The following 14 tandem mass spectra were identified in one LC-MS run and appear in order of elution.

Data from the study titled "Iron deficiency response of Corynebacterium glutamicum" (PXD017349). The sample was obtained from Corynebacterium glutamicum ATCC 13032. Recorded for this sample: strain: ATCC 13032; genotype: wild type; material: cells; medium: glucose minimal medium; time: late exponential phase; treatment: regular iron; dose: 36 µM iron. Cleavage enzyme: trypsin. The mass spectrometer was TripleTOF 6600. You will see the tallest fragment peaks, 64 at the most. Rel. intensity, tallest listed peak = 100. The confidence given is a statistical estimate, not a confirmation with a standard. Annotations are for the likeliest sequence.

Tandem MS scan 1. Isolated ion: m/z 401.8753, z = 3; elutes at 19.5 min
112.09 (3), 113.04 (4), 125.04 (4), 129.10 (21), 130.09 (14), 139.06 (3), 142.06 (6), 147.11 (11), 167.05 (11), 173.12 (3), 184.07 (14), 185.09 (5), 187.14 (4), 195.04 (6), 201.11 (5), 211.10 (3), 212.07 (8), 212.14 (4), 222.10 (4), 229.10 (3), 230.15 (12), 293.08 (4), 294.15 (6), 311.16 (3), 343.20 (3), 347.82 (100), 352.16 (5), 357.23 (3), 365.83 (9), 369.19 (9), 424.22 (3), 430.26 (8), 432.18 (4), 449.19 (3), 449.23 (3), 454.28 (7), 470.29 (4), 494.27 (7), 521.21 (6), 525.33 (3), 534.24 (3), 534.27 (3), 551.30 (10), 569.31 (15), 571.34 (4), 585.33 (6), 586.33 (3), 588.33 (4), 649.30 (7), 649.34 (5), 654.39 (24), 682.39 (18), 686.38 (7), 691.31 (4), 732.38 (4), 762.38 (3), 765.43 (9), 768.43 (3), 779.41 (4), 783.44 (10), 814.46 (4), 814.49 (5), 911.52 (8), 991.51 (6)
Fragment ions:
  147.11 y1+
  294.15 y2+
  494.27 y4+
  229.10 b2+
  129.10 y1-H2O+
  230.15 y2-CH4SO+
  139.06 y2-NH3++
  430.26 y4-CH4SO+
  212.07 b2-NH3+
  112.09 imm. R-NH3
Best candidate: NNPDRISLM[Oxidation]K (very likely)
Modified residues: oxidation on M9
Chemical formula: C49H86N16O17S
Monoisotopic mass: 1202.6078 Da

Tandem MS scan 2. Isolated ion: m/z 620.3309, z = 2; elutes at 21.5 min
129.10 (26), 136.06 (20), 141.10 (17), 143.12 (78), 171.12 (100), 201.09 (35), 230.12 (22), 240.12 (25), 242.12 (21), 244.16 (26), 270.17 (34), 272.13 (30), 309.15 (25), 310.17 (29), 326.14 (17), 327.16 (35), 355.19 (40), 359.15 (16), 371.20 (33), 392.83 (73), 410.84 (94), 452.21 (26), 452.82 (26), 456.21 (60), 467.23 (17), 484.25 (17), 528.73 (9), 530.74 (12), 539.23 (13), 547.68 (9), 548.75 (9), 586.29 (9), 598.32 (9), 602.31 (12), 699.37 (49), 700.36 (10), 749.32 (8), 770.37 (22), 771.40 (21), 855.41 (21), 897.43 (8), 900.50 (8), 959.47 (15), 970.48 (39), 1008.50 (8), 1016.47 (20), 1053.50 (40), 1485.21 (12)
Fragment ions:
  244.16 y2+
  602.31 y5+
  699.37 y6+
  970.48 y9+
  171.12 b2+
  355.19 y3-H2O+
  484.25 y4-NH3+
  143.12 a2+
  327.16 int. PTQ
  456.21 int. PTQE
Best candidate: VAVAEAPTQEPK (very likely)
Modified residues: none
Chemical formula: C54H90N14O19
Monoisotopic mass: 1238.6507 Da

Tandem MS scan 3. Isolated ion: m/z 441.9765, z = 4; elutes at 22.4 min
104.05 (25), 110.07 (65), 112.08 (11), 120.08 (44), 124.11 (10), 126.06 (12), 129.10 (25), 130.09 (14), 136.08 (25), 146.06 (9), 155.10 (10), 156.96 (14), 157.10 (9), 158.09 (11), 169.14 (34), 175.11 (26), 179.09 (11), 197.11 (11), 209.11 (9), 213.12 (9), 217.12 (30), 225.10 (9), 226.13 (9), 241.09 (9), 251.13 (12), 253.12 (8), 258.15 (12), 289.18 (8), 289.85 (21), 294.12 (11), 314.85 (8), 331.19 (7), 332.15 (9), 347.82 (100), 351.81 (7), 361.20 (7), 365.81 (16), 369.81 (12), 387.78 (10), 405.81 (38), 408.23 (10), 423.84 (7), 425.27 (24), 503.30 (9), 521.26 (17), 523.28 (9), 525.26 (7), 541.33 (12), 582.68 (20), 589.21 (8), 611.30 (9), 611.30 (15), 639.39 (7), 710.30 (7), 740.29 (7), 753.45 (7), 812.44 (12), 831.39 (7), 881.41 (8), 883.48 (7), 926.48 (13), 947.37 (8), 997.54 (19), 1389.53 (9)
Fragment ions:
  425.27 y3+
  812.44 y7+
  926.48 y8+
  997.54 y9+
  611.30 y11++
  158.09 y1-NH3+
  408.23 y3-NH3+
  523.28 y4-NH3+
  104.05 imm. M
  110.07 imm. H
Best candidate: LMIDASHANSGKDHIR (very likely)
Modified residues: none
Chemical formula: C73H121N25O24S
Monoisotopic mass: 1763.8737 Da

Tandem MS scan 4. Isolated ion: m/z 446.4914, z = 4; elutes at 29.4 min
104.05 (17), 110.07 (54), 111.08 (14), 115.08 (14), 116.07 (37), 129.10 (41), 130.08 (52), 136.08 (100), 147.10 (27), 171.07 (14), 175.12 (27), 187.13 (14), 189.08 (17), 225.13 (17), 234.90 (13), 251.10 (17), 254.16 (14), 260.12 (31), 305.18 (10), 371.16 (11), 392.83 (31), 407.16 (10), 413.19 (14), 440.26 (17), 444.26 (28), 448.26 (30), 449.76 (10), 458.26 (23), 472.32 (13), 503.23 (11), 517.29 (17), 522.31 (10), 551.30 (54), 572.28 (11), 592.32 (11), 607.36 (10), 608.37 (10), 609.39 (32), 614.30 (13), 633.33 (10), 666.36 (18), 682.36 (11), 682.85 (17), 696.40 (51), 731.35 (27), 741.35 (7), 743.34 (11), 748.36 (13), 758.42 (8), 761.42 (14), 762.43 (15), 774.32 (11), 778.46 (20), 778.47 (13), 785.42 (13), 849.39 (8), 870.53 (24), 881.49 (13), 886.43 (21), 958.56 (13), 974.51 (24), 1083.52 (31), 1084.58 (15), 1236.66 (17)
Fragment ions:
  448.26 y4+
  682.36 y6+
  778.47 b7+
  458.26 b8++
  551.30 b10++
  129.10 y1-H2O+
  130.08 y1-NH3+
  607.36 b5-NH3+
  449.76 b8-NH3++
  1084.58 b10-NH3+
  104.05 imm. M
  110.07 imm. H
  136.08 imm. Y
Best candidate: LTRPRPGHADYAGMLK (very likely)
Modified residues: none
Chemical formula: C78H127N25O21S
Monoisotopic mass: 1781.9359 Da

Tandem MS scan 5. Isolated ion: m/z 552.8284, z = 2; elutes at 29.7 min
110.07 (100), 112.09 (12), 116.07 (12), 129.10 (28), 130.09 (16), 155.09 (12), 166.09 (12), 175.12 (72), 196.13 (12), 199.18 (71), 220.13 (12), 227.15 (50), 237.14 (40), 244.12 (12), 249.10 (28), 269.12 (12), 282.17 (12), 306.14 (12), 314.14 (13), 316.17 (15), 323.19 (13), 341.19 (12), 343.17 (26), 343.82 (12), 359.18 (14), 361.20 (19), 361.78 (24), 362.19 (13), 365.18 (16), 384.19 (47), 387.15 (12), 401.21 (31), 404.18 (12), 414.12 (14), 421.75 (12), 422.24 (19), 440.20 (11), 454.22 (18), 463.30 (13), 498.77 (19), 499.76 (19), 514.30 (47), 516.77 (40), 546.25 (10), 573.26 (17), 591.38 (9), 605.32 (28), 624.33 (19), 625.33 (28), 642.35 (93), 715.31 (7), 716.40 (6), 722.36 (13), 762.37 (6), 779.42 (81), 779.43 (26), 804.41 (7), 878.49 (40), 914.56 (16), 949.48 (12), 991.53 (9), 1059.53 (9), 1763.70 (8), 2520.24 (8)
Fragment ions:
  175.12 y1+
  401.21 y3+
  514.30 y4+
  642.35 y5+
  779.42 y6+
  878.49 y7+
  463.30 b4+
  384.19 y3-NH3+
  625.33 y5-NH3+
  762.37 y6-NH3+
  199.18 a2+
  110.07 imm. H
  112.09 imm. R-NH3
Best candidate: ILVHQLPER (near certain)
Modified residues: none
Chemical formula: C50H85N15O13
Monoisotopic mass: 1103.6451 Da

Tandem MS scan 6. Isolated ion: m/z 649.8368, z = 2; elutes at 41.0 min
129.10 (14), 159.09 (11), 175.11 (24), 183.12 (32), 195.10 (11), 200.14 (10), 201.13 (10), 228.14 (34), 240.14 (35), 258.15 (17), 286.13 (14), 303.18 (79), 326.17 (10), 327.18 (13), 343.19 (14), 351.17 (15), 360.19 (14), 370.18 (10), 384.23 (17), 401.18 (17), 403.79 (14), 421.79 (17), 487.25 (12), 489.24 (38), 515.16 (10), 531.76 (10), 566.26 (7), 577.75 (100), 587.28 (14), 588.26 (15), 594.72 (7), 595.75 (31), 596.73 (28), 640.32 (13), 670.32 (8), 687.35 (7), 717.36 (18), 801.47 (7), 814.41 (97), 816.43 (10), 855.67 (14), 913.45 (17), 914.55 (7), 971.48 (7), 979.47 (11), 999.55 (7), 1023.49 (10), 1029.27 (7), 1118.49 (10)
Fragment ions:
  303.18 y3+
  489.24 y5+
  717.36 y7+
  814.41 y8+
  258.15 b3+
  401.18 y4-NH3+
  240.14 b3-H2O+
  979.47 b10-NH3+
Best candidate: ASVQVPLDADGAR (very likely)
Modified residues: none
Chemical formula: C54H91N17O20
Monoisotopic mass: 1297.6626 Da

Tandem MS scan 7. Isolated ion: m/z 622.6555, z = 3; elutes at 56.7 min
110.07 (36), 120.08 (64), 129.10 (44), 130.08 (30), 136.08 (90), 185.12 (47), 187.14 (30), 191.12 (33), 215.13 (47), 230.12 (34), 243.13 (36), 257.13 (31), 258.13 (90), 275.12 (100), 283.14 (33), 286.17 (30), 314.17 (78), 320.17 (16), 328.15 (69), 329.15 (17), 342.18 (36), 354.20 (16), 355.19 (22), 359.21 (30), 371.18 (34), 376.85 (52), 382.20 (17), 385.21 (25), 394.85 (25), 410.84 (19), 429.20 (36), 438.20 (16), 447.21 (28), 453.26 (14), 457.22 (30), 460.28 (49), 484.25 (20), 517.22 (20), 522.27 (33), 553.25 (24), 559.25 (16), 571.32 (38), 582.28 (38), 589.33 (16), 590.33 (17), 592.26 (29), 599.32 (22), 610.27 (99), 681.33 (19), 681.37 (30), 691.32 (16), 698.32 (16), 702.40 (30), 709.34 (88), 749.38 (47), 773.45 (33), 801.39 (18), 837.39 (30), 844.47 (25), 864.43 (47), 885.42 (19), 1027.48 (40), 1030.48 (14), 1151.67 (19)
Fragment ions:
  460.28 y4+
  589.33 y5+
  702.40 y6+
  773.45 y7+
  844.47 y8+
  275.12 b2+
  447.21 b4+
  610.27 b5+
  709.34 b6+
  837.39 b8+
  129.10 y1-H2O+
  571.32 y5-H2O+
  328.15 b3-H2O+
  429.20 b4-H2O+
  592.26 b5-H2O+
  691.32 b6-H2O+
  582.28 a5+
  257.13 int. ANA
  314.17 int. ALE
  110.07 imm. H
  136.08 imm. Y
Best candidate: HHATYVAGANAALEALEK (near certain)
Modified residues: none
Chemical formula: C82H128N24O26
Monoisotopic mass: 1864.9432 Da

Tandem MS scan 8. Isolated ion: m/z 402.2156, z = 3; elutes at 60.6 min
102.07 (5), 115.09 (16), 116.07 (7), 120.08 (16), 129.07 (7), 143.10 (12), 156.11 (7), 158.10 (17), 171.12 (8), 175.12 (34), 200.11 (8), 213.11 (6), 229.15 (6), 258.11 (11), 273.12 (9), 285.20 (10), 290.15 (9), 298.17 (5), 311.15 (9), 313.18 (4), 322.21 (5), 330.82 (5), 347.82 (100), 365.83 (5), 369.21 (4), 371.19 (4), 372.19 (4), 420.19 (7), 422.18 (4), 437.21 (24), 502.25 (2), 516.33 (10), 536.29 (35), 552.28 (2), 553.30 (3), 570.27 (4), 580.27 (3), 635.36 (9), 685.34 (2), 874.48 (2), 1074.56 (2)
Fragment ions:
  290.15 y2+
  437.21 y3+
  536.29 y4+
  635.36 y5+
  158.10 y1-NH3+
  273.12 y2-NH3+
  420.19 y3-NH3+
  552.28 b6-H2O+
  115.09 a2+
  371.19 int. IEQ
  120.08 imm. F
Best candidate: AAGIEQVVFDR (very likely)
Modified residues: none
Chemical formula: C53H85N15O17
Monoisotopic mass: 1203.6248 Da

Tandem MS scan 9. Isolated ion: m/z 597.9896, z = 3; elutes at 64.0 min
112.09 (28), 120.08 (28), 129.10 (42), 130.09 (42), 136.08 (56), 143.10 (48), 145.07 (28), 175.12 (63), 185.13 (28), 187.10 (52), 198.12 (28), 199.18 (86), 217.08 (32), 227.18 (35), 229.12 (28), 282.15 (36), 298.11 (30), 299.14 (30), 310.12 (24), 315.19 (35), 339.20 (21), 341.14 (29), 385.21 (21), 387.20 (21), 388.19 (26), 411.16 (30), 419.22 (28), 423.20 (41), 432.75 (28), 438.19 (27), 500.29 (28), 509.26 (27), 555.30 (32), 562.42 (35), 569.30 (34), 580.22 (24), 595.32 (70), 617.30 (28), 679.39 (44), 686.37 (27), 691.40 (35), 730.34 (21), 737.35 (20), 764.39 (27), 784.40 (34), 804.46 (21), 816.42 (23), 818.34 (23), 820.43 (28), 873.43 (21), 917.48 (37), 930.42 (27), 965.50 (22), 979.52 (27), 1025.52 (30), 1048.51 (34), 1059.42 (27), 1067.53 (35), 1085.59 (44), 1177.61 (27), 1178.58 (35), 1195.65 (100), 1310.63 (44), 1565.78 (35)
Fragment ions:
  175.12 y1+
  595.32 y5+
  432.75 y7++
  979.52 y8+
  1310.63 y11+
  1565.78 y14+
  227.18 b2+
  1177.61 y10-H2O+
  1178.58 y10-NH3+
  1067.53 b10-NH3+
  199.18 a2+
  136.08 imm. Y
Best candidate: LLAALDTDDRIAYVSR (very likely)
Modified residues: none
Chemical formula: C78H130N22O26
Monoisotopic mass: 1790.9527 Da

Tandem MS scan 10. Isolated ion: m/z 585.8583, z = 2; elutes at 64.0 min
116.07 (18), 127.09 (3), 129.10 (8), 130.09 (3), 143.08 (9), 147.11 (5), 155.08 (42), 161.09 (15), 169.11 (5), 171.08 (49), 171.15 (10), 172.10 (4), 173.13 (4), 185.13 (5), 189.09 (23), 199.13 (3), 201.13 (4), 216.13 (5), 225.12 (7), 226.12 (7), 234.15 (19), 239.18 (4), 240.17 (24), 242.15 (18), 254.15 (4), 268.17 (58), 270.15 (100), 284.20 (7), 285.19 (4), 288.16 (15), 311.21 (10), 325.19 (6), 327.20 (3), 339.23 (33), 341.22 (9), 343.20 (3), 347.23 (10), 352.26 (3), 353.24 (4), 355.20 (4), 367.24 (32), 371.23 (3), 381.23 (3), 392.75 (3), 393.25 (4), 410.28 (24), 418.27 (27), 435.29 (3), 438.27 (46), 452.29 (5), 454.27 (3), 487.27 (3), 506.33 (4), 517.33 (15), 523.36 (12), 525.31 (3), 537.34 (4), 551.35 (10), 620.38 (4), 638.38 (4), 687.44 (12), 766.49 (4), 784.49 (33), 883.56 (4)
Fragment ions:
  147.11 y1+
  234.15 y2+
  347.23 y3+
  418.27 y4+
  517.33 y5+
  687.44 y7+
  784.49 y8+
  392.75 y8++
  883.56 y9+
  189.09 b2+
  288.16 b3+
  129.10 y1-H2O+
  216.13 y2-H2O+
  766.49 y8-H2O+
  171.08 b2-H2O+
  270.15 b3-H2O+
  161.09 a2+
  127.09 int. PG-CO
  155.08 int. PG
  173.13 int. TV-CO
  201.13 int. TV
  254.15 int. VPG
  268.17 int. PGI
  284.20 int. IVA
  367.24 int. VPGI
  371.23 int. VALS
  438.27 int. PGIVA
Best candidate: STVVPGIVALSK (near certain)
Modified residues: none
Chemical formula: C53H95N13O16
Monoisotopic mass: 1169.7020 Da

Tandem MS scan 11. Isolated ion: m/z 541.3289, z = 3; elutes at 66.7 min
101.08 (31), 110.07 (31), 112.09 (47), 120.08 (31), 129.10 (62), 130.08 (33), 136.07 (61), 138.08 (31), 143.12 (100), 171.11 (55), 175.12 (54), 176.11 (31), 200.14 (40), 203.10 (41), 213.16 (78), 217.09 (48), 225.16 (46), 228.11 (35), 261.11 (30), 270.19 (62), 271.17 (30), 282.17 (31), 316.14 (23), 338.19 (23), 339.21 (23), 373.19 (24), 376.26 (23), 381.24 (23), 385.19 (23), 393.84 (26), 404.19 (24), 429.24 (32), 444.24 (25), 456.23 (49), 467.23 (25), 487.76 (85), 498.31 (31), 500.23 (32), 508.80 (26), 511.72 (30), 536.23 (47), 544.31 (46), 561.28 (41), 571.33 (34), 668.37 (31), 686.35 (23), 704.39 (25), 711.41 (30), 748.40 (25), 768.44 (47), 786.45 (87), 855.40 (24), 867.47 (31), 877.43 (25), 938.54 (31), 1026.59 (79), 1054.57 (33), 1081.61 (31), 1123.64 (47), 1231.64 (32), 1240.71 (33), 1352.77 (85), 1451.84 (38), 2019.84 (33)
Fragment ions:
  175.12 y1+
  544.31 y5+
  786.45 y7+
  1352.77 y12+
  1451.84 y13+
  270.19 b3+
  768.44 y7-H2O+
  1026.59 y9-NH3+
  1123.64 y10-NH3+
  143.12 a2+
  668.37 int. PTRELA
  112.09 imm. R-NH3
Best candidate: GLVLVPTRELAAQVR (very likely)
Modified residues: none
Chemical formula: C72H128N22O20
Monoisotopic mass: 1620.9675 Da

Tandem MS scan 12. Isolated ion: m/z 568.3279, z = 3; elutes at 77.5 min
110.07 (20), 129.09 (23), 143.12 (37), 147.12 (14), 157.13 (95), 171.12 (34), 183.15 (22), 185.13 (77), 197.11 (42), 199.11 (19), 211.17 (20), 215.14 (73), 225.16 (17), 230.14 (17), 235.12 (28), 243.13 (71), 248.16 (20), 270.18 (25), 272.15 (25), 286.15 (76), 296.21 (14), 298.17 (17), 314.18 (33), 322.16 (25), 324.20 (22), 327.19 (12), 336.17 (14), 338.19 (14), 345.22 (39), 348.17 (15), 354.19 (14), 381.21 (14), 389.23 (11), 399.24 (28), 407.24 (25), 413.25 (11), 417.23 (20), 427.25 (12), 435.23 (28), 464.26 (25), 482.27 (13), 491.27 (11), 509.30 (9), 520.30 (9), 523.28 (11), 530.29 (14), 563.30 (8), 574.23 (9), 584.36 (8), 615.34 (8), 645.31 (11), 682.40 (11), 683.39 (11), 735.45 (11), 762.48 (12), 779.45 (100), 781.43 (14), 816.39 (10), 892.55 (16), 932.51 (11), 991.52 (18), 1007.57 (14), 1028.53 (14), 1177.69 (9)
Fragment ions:
  147.12 y1+
  248.16 y2+
  345.22 y3+
  482.27 y4+
  682.40 y6+
  779.45 y7+
  1007.57 y9+
  185.13 b2+
  314.18 b3+
  427.25 b4+
  464.26 y4-H2O+
  157.13 a2+
  338.19 int. LSH
  435.23 int. PLSH
  110.07 imm. H
Best candidate: ALELVGLDLPLSHPTK (very likely)
Modified residues: none
Chemical formula: C78H131N19O23
Monoisotopic mass: 1701.9665 Da

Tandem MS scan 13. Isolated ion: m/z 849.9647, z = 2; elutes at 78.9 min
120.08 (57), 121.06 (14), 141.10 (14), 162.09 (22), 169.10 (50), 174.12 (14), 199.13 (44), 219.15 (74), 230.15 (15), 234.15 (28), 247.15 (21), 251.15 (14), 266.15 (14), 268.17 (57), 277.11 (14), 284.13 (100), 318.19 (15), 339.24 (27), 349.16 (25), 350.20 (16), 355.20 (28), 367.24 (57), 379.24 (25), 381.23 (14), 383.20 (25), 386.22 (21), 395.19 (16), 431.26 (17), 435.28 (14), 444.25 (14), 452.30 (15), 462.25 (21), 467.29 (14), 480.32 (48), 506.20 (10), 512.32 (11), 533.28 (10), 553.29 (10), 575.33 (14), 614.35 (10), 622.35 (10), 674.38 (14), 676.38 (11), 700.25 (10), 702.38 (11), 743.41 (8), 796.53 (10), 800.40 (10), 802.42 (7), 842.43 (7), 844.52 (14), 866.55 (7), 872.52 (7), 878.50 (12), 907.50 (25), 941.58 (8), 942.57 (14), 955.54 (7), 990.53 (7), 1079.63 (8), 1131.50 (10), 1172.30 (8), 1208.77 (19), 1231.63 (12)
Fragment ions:
  234.15 y2+
  462.25 y4+
  575.33 y5+
  844.52 y8+
  941.58 y9+
  247.15 b2+
  444.25 y4-H2O+
  512.32 y10-NH3++
  219.15 a2+
  120.08 imm. F
Best candidate: VFEPADVPAVVIIDSK (very likely)
Modified residues: none
Chemical formula: C79H127N17O24
Monoisotopic mass: 1697.9240 Da

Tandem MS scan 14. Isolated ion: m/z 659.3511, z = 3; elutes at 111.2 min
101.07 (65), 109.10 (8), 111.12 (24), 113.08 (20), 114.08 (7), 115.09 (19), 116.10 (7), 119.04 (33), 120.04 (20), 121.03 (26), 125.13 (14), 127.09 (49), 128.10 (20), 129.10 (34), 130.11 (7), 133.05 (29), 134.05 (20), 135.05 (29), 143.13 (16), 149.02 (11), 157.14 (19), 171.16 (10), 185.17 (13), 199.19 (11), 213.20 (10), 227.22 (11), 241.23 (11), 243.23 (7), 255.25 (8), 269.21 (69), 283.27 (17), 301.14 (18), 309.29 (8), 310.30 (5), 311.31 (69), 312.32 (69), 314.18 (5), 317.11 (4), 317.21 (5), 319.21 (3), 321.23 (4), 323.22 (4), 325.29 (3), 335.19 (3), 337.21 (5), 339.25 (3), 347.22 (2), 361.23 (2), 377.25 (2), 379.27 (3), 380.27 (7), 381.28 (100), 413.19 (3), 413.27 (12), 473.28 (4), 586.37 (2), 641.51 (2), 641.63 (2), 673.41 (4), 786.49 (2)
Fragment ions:
  473.28 y4+
  586.37 y5+
  673.41 y6+
  337.21 y6++
  786.49 y7+
  314.18 b3+
Best candidate: AIELLYDADADLSLIQGR (very likely)
Modified residues: none
Chemical formula: C87H142N22O30
Monoisotopic mass: 1975.0262 Da